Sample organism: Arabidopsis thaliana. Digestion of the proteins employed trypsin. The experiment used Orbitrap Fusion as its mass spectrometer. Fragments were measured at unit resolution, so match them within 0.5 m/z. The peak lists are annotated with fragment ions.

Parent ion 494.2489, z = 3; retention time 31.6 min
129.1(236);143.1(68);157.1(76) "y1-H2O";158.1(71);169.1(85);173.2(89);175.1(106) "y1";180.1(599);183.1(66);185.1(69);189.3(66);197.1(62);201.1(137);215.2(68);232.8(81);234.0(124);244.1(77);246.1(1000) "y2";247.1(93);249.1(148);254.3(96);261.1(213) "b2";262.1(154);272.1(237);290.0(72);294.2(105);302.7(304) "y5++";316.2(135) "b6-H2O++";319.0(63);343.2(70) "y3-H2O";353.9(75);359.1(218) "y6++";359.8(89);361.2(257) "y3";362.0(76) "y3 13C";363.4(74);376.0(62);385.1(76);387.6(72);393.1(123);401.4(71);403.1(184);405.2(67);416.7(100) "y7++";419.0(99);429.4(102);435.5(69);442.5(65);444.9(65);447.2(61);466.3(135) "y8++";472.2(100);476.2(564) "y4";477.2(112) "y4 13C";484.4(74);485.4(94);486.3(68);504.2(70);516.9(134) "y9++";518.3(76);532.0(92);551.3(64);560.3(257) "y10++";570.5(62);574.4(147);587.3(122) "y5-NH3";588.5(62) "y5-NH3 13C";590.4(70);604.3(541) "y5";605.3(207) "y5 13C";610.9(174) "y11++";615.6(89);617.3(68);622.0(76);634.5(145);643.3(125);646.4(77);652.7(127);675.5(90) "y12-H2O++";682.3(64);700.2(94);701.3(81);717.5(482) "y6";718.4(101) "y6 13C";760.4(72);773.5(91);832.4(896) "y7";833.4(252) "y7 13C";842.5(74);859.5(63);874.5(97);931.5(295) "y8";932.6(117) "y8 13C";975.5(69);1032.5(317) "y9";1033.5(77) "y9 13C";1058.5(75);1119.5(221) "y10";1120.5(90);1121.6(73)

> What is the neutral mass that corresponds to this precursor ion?
Result 1479.725 Da; calc: (m/z − 1.00728) × 3.

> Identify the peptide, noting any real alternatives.
IM(+15.99)TSTVDIKDDAR - very strong

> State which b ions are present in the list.
b2.

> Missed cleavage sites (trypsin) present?
1; cleavage was missed after K9.